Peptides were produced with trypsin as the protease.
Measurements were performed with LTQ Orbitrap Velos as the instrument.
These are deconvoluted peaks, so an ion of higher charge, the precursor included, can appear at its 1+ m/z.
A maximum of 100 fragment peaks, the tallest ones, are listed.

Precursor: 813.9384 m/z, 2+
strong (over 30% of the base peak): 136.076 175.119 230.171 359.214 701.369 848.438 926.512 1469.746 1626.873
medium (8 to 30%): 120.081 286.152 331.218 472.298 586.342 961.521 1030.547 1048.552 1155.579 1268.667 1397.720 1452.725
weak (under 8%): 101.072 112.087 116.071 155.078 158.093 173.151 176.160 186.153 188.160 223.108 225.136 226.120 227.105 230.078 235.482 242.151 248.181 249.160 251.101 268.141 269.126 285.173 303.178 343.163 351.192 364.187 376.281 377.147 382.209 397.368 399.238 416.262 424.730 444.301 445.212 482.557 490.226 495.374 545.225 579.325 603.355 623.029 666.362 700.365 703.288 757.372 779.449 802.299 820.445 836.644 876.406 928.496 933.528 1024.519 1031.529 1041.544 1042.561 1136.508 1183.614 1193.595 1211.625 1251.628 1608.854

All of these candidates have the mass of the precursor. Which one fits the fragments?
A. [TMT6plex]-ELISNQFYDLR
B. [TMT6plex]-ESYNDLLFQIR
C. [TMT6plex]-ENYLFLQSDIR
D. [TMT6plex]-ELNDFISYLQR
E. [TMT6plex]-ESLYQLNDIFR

Choose D, [TMT6plex]-ELNDFISYLQR. Number of matched b and y ions: 5 for A, 5 for B, 3 for C, 18 for D and 3 for E.

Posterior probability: 0.99
Fragment ions:
701.369	b4
926.512	y7
175.119	y1
359.214	b1
230.171	tag ion
1626.873	parent
848.438	b5
136.076	imm. Y
120.081	imm. F
331.218	a1
1048.552	b7
1268.667	y10
286.152	y2-NH3
961.521	b6
1155.579	y9
472.298	b2
1030.547	b7-H2O
586.342	b3
158.093	y1-NH3
666.362	y5
399.238	y3-NH3
251.101	internal SY
303.178	y2
820.445	a5
343.163	internal LND
377.147	internal NDF
1041.544	y8
444.301	a2
242.151	internal LQ
112.087	imm. R-NH3
1031.529	b7-NH3
579.325	y4
1211.625	b8
101.072	imm. Q
1193.595	b8-H2O
223.108	internal SY-CO
416.262	y3
364.187	internal ISY
779.449	y6
933.528	a6
230.078	internal ND
1251.628	y10-NH3
1024.519	y8-NH3